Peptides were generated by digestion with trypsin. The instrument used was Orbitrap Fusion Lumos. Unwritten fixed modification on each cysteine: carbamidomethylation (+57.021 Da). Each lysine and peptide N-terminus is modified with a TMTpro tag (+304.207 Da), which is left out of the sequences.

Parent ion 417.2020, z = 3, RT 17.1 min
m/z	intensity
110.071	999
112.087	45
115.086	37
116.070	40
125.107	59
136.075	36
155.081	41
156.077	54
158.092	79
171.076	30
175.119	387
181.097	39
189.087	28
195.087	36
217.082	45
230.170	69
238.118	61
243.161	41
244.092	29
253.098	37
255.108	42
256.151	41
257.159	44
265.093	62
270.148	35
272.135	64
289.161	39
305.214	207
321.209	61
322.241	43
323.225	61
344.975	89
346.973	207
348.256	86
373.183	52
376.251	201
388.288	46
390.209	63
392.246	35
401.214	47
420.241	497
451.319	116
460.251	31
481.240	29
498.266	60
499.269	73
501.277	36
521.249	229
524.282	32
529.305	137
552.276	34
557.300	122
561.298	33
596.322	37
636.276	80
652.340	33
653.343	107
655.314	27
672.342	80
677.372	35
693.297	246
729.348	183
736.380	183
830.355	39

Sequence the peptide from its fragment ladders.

The precursor appears at m/z 417.2020 with charge 3+; its neutral mass is 1248.584 Da.

y series (read from the C-terminus; start 19.018, water plus a proton):
y1 175.119: +156.101 = R
y2 289.161: +114.042 = N
y3 390.209: +101.048 = T
y4 521.249: +131.040 = M
y5 636.276: +115.027 = D
y6 693.297: +57.021 = G
y7 830.355: +137.058 = H
How far from the last y ion to MH+? 419.24 = D with the terminal +304.21

b ions in order from the N-terminus, measured from a proton (1.007):
b1 420.241: +419.234 = D with the terminal +304.21
b2 557.300: +137.059 = H
b4 729.348: +172.048 = a gap (could be D + G, in either order)

The peptide matched here is DHGDMTNR; its mass is calculated as 1248.584 Da.

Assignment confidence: 0.99
Peaks accounted for:
- H immonium, 110.071
- R-NH3 immonium, 112.087
- y1-NH3, 158.092
- y1, 175.119
- int HG, 195.087
- b2-H2O++, 270.148
- y2-NH3, 272.135
- y2, 289.161
- tag ion, 305.214
- y3-NH3, 373.183
- y3, 390.209
- a1, 392.246
- b1, 420.241
- y4, 521.249
- a2, 529.305
- b2, 557.300
- y5, 636.276
- y6, 693.297
- b4, 729.348
- y7, 830.355